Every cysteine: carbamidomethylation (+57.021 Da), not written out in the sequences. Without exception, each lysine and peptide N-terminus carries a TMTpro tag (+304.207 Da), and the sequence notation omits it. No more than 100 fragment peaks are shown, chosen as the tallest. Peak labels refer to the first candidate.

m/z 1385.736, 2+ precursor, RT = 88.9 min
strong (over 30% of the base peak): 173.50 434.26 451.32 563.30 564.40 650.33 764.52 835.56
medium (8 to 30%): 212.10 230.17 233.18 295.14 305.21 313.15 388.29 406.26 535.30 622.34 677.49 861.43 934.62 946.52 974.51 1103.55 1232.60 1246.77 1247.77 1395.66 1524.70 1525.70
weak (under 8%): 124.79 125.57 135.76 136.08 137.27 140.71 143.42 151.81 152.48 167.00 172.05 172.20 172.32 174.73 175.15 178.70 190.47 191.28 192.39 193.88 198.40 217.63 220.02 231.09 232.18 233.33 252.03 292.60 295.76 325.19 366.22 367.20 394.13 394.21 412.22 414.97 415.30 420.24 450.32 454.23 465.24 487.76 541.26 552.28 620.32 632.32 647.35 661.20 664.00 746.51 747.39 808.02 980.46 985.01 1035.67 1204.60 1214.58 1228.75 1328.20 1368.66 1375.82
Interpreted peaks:
y1 +K: 451.32
y2 +L: 564.40
y3 +L: 677.49
y4 +S: 764.52
y5 +A: 835.56
y6 +V: 934.62
y7 +T: 1035.67
y9 +PN: 1246.77
y10 +E: 1375.82
b1 +E: 434.26
b2 +E: 563.30
b3 +S: 650.33
b4 +P: 747.39
b5 +N: 861.43
b6 +L: 974.51
b7 +E: 1103.55
b8 +E: 1232.60
b9 +Y: 1395.66
b10 +E: 1524.70
y4-H2O: 746.51
y9-H2O: 1228.75
y14-H2O(2+): 946.52
b3-H2O: 632.32
b8-H2O: 1214.58
a1: 406.26
a2: 535.30
a3: 622.34
a8: 1204.60
internal PN: 212.10
internal PNT-H2O: 295.14
internal PNT: 313.15
internal PNL: 325.19
internal SPNL: 412.22
internal PNLE: 454.23
immonium Y: 136.08
whole tag: 305.21
y9 13C: 1247.77
b10 13C: 1525.70
Match: EESPNLEEYEPNTVASLLK
How sure: near certain
Explained intensity: 77%
Bonds covered: 17 of 18
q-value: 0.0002

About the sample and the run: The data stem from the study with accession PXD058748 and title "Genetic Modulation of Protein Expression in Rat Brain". The sample derives from Rattus norvegicus. Cleavage enzyme: trypsin. Instrument used: Orbitrap Fusion. Fragmentation used: HCD.